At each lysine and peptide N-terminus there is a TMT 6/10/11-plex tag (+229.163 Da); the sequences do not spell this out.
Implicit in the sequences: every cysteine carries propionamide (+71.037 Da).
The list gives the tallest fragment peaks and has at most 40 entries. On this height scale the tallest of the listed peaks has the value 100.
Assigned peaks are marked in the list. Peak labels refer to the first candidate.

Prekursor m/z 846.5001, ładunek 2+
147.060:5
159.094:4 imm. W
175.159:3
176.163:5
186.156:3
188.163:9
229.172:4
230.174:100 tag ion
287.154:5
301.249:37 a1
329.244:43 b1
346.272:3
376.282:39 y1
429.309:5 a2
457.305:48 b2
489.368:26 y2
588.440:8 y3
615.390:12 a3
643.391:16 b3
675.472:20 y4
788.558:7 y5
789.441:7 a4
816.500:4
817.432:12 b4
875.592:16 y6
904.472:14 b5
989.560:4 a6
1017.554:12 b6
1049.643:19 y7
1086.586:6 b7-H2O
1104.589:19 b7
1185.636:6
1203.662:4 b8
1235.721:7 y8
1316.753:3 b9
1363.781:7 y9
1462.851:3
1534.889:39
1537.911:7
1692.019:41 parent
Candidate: VQWCSLSVIK, probability 0.99
Elemental formula: C72[13C]8H132N16[15N]2O19S
Calculated mass: 1690.9846 Da
Precursor error: +0.6 ppm
Protein: Unconventional myosin-VI (Myo6, Q64331)
Residues: 796-805
Measured neutral mass: 1690.986 Da

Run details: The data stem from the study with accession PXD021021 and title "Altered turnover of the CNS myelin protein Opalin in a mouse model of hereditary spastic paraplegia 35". The sample originates from Mus musculus. Conditions of this sample: material: brain myelin; mixed conditions: wild type and FA2H knockout at 6, 13 and 17 months. Proteolysis was carried out with trypsin. Instrument of acquisition: LTQ Orbitrap Velos. The peak lists were processed by MaxQuant, which moves fragments of known charge to their 1+ m/z.